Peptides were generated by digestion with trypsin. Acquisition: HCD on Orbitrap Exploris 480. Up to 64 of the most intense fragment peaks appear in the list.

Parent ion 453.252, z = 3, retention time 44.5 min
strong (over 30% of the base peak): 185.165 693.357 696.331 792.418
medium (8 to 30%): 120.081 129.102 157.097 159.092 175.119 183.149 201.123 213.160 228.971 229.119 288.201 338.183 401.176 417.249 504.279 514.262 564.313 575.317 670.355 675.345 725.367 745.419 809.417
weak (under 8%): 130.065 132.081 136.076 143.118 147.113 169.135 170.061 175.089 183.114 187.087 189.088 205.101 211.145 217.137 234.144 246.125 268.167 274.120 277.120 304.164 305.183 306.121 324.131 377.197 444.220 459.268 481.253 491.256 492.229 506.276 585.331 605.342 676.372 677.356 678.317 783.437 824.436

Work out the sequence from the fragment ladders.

Precursor m/z 453.252 at 3+ works out to 1356.734 Da neutral mass.

y ladder, starting at 19.018 for water plus a proton, read from the C-terminus:
y1 175.119: +156.101 = R
y2 288.201: +113.082 = L/I
y3 417.249: +129.048 = E
y4 504.279: +87.030 = S
y5 575.317: +71.038 = A
y7 745.419: +170.102 = a mass that would fit A + V, or G + L/I
MH+ exceeds the last y ion by 612.32, corresponding to residues left unassigned

We read the b series from the N-terminus, starting from a proton (1.007):
b? 401.176: +400.169 = residues left unassigned
b? 514.262: +113.086 = L/I
b? 670.355: +156.093 = a mass that would fit R, or G + V
b? 783.437: +113.082 = L/I

Given the precursor mass, the b ion at 514.262 and the y ion at 745.419 break bonds that are 99.07 apart: V
Given the precursor mass, the b ion at 670.355 and the y ion at 745.419 break bonds that are 57.03 apart: G

From these steps alone: [gap 400.169]LVGLASELR. I and L are not distinguished.

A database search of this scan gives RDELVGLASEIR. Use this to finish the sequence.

The gap of 400.169 is RDE, calculated 400.171.
Whole peptide: calculated 1356.736 Da, measured 1356.734.

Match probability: 99%
Assignments:
m/z 175.119: y1
m/z 288.201: y2
m/z 401.176: b3
m/z 417.249: y3
m/z 504.279: y4
m/z 514.262: b4
m/z 575.317: y5
m/z 670.355: b6
m/z 745.419: y7
m/z 783.437: b7